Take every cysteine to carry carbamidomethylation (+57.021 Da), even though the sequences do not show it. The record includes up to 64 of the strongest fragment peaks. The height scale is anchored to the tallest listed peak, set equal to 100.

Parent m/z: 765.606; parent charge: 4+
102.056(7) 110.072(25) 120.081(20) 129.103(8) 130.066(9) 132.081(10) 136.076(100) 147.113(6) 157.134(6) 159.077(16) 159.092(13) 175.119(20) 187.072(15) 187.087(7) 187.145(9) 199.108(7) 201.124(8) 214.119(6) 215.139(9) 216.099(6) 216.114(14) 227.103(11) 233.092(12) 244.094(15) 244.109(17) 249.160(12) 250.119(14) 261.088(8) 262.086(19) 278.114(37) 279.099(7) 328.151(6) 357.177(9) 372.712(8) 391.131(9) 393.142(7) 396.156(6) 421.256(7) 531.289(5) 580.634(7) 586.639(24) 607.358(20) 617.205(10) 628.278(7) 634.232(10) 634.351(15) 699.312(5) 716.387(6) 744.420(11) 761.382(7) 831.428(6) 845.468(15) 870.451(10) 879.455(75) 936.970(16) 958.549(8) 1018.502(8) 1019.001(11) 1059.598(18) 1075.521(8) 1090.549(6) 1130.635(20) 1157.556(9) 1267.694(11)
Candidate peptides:
#1 GWM(+15.99)NEIYNYDPETYHATLTHSVFVR 99%
Elemental formula: C139H195N35O42S; Theoretical neutral mass: 3058.3920 Da; Share of listed intensity explained: 80%; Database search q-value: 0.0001; From protein: Testis-expressed protein 2 (TEX2, Q8IWB9); Position in protein: 549-573; Organism: Homo sapiens
Labelled peaks: 175.119 [y1+], 421.256 [y3+], 607.358 [y5+], 744.420 [y6+], 372.712 [y6++], 845.468 [y7+], 958.549 [y8+], 1059.598 [y9+], 1130.635 [y10+], 1267.694 [y11+], 634.351 [y11++], 879.455 [y15++], 586.639 [y15+++], 936.970 [y16++], 1018.502 [y17++], 1075.521 [y18++], 244.109 [b2+], 634.232 [b5+], 870.451 [y15-H2O++], 617.205 [b5-NH3+], 216.114 [a2+], 187.145 [internal-TL-CO], 199.108 [internal-PE-CO], 215.139 [internal-TL], 216.099 [internal-NE-CO], 227.103 [internal-PE], 244.094 [internal-NE], 250.119 [internal-YN-CO], 262.086 [internal-M(+15.99)N], 278.114 [internal-YN], 279.099 [internal-YD], 328.151 [internal-PET], 357.177 [internal-NEI], 391.131 [internal-M(+15.99)NE], 393.142 [internal-NYD], 628.278 [internal-PETYH], 699.312 [internal-PETYHA], 102.056 [imm. E], 110.072 [imm. H], 120.081 [imm. F], 136.076 [imm. Y], 159.092 [imm. W], 1019.001 [y17++ M+1]

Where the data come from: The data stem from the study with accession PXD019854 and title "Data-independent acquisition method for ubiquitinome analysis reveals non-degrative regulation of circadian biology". The sample was taken from Homo sapiens. Sample conditions: strain: U2OS; material: cells; treatment: MG132 (proteasome inhibitor); dose: 10 µM; time: 4 h; medium: DMEM with 10% fetal bovine serum; extract: diGly (K-ε-GG) antibody enrichment; fraction: pool P1. Peptides were generated by digestion with trypsin. Run on Q Exactive, fragmented with HCD.